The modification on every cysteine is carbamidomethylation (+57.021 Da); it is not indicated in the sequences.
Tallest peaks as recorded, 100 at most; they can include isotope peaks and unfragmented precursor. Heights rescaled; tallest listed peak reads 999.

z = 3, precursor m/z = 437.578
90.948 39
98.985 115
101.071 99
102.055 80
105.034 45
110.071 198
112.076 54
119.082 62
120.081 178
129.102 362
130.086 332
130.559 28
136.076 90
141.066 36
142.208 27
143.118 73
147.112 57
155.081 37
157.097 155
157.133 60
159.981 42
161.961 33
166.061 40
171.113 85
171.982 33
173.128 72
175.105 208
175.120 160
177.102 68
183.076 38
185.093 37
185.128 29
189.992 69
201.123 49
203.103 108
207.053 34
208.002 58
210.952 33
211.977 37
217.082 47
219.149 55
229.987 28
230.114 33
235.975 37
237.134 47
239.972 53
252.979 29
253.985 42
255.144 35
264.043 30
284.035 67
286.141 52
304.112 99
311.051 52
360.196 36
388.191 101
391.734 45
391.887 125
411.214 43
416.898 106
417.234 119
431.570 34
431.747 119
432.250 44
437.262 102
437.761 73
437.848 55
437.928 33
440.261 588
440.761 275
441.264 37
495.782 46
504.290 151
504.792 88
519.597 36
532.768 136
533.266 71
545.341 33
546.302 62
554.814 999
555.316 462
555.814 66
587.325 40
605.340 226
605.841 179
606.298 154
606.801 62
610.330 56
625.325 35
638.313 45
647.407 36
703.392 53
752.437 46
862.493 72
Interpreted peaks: 101.071 (imm(Q)), 175.105 (a(2)), 175.120 (y(1)), 185.093 (b(2)-H2O), 203.103 (b(2)), 255.144 (y(2)-NH3), 286.141 (b(3)-H2O), 391.734 (y(7)++), 411.214 (b(8)-H2O++), 431.570 (p-H2O+++), 431.747 (y(8)-NH3++), 432.250 (y(8)-NH3++ 13C), 440.261 (y(8)++), 440.761 (y(8)++ 13C), 441.264 (y(8)++ 13C2), 495.782 (y(9)-NH3++), 504.290 (y(9)++), 504.792 (y(9)++ 13C), 546.302 (y(10)-NH3++), 554.814 (y(10)++), 555.316 (y(10)++ 13C), 555.814 (y(10)++ 13C2), 605.340 (y(11)++), 605.841 (y(11)++ 13C), 862.493 (y(8)-NH3)
Assignment: TTTQPPRGSIPR (prob. 0.99)
Formula: C55H95N19O18; Theoretical neutral mass: 1309.7102 Da; Share of listed intensity explained: 46%; Cleavages seen: 6 of 11; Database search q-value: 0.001; Protein: Protein FAM241B (FAM241B, Q96D05); Observed mass: 1309.712 Da

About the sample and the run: Species listed for the study: Homo sapiens and Mus musculus. Protease used: trypsin. The mass spectrometer used for acquisition was Q Exactive.